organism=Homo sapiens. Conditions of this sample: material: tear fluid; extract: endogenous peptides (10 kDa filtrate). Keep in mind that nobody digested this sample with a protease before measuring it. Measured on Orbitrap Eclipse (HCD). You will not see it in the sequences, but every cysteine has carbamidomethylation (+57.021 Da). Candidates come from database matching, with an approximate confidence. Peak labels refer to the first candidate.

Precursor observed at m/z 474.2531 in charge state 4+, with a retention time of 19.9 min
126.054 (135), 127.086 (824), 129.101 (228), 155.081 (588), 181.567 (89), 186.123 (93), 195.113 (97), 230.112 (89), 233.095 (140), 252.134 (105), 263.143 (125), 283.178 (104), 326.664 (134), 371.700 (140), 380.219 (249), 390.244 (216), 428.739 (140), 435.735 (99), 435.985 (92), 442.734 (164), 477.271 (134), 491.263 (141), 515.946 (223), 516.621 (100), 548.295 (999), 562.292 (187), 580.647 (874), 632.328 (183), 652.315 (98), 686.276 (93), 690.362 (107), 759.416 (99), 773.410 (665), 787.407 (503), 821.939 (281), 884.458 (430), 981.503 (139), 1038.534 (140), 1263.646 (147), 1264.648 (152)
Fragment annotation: 127.086 a2, 155.081 b2, 186.123 internal-GK, 195.113 internal-PP, 252.134 b3, 263.143 y7+++, 283.178 internal-PGK, 390.244 y3, 428.739 b9++, 435.735 y17++++, 435.985 y17++++ isotope, 442.734 y8++, 491.263 y9++, 515.946 y15+++, 548.295 y16+++, 562.292 y5, 580.647 y17+++, 632.328 y12++, 690.362 y6, 773.410 y15++, 787.407 y7, 821.939 y16++, 884.458 y8, 981.503 y9, 1038.534 y10, 1263.646 y12, 1264.648 y12 isotope
Suggested sequence: GPPPPGKPQGPPPQGDKSR
Estimated confidence: 0.99
PTMs: none; Molecular formula: C83H132N26O25; Precursor error: -1.3 ppm; Intensity explained: 82%; Bonds covered: 11 of 18; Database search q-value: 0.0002; Precursor neutral mass: 1892.983 Da; Residues the ladder does not order: G1-P2, P5-K7, P8-Q9, G15-D16, K17-R19